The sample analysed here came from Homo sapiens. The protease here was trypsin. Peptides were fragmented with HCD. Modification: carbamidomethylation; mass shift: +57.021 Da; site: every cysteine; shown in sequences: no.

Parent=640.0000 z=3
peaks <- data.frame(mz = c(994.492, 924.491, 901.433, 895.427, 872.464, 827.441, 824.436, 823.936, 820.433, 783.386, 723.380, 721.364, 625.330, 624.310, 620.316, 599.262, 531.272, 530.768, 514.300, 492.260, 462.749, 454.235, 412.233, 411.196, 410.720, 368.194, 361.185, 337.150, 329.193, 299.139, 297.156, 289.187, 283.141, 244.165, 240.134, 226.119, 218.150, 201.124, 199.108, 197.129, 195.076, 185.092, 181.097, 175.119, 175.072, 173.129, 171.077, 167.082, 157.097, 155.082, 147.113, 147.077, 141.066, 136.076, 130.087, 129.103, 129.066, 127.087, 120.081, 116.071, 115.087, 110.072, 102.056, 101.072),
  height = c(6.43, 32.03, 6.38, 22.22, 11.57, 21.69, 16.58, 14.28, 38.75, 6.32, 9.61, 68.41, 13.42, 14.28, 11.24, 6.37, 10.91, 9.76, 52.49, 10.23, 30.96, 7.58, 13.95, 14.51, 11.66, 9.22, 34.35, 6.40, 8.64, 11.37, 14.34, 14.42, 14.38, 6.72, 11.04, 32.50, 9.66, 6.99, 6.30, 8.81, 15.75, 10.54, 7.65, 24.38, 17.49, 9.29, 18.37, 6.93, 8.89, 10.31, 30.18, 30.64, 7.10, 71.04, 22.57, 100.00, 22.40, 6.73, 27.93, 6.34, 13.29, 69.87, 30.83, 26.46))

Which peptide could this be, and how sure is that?
SSPSARPPDVPGQQPQAAK (very high, 99%)

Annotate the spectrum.
147.113 y1 | 218.150 y2 | 289.187 y3 | 514.300 y5 | 827.441 y8 | 924.491 y9 | 462.749 y9++ | 823.936 y16++ | 872.464 y17++ | 175.072 b2 | 895.427 b9 | 994.492 b10 | 129.103 y1-H2O | 130.087 y1-NH3 | 201.124 y2-NH3 | 625.330 y6-NH3 | 454.235 y9-NH3++ | 147.077 a2 | 283.141 PGQ internal | 297.156 PQA internal | 368.194 PQAA internal | 411.196 PGQQ internal | 412.233 PSAR internal | 101.072 imm(Q) | 824.436 y16++ 13C